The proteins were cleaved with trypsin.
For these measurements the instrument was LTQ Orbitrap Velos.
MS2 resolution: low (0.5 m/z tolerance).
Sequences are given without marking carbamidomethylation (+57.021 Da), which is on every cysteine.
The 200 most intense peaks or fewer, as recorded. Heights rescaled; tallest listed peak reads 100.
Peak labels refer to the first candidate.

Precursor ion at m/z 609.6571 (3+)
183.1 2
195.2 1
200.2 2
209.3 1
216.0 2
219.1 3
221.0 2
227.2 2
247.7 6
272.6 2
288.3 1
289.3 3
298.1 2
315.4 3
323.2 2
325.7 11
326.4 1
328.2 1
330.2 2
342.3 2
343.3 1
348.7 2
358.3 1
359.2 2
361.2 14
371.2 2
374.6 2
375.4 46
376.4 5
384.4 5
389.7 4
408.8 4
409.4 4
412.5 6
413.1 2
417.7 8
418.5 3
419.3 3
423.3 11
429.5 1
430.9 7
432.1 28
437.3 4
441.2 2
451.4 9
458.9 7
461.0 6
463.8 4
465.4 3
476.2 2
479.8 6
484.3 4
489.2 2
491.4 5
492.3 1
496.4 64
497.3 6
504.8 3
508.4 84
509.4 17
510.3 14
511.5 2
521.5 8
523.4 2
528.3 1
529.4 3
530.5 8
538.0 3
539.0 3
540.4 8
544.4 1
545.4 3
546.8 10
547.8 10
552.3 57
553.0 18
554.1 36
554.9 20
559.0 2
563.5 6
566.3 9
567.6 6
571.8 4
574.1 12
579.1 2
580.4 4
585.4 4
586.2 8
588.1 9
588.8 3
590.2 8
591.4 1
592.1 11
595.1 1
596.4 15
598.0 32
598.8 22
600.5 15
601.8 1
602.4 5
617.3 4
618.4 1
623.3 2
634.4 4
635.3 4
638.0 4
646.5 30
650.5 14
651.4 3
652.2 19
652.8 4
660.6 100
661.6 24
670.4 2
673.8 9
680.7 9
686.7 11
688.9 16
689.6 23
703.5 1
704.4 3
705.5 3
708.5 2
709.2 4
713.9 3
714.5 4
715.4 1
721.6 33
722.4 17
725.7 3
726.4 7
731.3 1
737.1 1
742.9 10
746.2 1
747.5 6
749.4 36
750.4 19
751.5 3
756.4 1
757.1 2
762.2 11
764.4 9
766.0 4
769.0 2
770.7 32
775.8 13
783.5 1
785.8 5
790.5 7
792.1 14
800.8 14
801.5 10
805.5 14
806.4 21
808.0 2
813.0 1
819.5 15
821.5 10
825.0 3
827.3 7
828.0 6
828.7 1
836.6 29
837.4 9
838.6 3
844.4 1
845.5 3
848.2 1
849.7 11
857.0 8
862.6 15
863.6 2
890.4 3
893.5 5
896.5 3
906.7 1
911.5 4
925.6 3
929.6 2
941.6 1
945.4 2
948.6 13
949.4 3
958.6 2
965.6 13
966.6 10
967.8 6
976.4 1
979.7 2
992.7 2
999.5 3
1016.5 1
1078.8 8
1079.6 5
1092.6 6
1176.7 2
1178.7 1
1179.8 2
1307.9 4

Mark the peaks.
b5 2+: 325.7
b6 2+: 375.4
b3: 384.4
b7 2+: 432.1
y3: 451.4
b8 2+: 496.4
y4: 508.4
y4 13C: 509.4
b9 2+: 554.1
b5: 650.5
b5 13C: 651.4
b11 2+: 660.6
b12 2+: 688.9
y6-NH3: 704.4
y6: 721.6
b6: 749.4
b6 13C: 750.4
b13 2+: 770.7
y13 2+: 800.8
y7-NH3: 819.5
y7: 836.6
y7 13C: 837.4
b7: 862.6
b7 13C: 863.6
y8: 965.6
y8 13C: 966.6
y9: 1078.8
y9 13C: 1079.6

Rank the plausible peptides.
{"NIRHEVLEDNVGYLR": 0.99}

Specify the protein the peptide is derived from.
Retinol-binding protein 3 (Rbp3, G3V8Q4), residues 120 to 134; number of other genes with the same peptide: 1.

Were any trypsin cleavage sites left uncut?
1, after R3.

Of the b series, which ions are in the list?
b3, b5, b6, b7, b8, b9, b11, b12 and b13.

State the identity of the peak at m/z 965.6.
m/z 965.6 corresponds to y8, i.e. the last 8 residues (EDNVGYLR), charge 1+.